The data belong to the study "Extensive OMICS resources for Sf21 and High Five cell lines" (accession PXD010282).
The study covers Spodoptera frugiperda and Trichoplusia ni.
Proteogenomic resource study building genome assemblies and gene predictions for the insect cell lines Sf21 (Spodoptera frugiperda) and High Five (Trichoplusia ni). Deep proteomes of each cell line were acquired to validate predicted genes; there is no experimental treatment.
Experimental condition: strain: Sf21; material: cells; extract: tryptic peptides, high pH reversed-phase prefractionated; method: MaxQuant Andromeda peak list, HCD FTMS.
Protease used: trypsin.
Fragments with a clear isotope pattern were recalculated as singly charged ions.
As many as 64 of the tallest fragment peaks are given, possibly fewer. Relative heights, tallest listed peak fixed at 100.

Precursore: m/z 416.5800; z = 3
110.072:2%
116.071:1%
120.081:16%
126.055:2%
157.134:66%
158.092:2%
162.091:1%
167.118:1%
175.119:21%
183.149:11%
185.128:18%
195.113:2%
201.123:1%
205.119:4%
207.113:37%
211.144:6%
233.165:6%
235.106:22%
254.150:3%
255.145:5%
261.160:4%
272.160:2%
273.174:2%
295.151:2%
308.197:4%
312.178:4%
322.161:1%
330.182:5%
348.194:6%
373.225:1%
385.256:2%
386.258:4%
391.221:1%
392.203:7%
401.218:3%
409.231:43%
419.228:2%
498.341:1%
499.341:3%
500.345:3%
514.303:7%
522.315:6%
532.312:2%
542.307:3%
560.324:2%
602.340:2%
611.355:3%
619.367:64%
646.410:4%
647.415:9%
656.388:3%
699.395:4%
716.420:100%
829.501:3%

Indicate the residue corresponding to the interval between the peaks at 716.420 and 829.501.
Gap 113.081: leucine or isoleucine (L/I), residue mass 113.084.

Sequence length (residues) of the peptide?
11 residues long.

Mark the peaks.
- imm H, 110.072
- imm F, 120.081
- a2, 157.134
- y1-NH3, 158.092
- b2-H2O, 167.118
- y1, 175.119
- int. LP-CO, 183.149
- b2, 185.128
- int. PP, 195.113
- int. LS, 201.123
- y3(2+), 205.119
- int. SF-CO, 207.113
- int. LP, 211.144
- int. FL-CO, 233.165
- int. SF, 235.106
- b3-H2O, 254.150
- int. FL, 261.160
- b3, 272.160
- y2-NH3, 295.151
- int. LPP, 308.197
- y2, 312.178
- int. LSF-H2O, 330.182
- int. LSF, 348.194
- y3-H2O, 391.221
- y3-NH3, 392.203
- b4-H2O, 401.218
- y3, 409.231
- b4, 419.228
- b5-H2O, 514.303
- y4, 522.315
- b5, 532.312
- int. PPLPH, 542.307
- y5-NH3, 602.340
- b6-H2O, 611.355
- y5, 619.367
- y6-NH3, 699.395
- y6, 716.420
- y7, 829.501

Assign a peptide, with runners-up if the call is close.
ALSFLPPLPHR [firm]

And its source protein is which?
Glycosyltransferase family 92 protein (SFRICE_029499, A0A2H1WBD4, Spodoptera frugiperda), residues 535 to 545.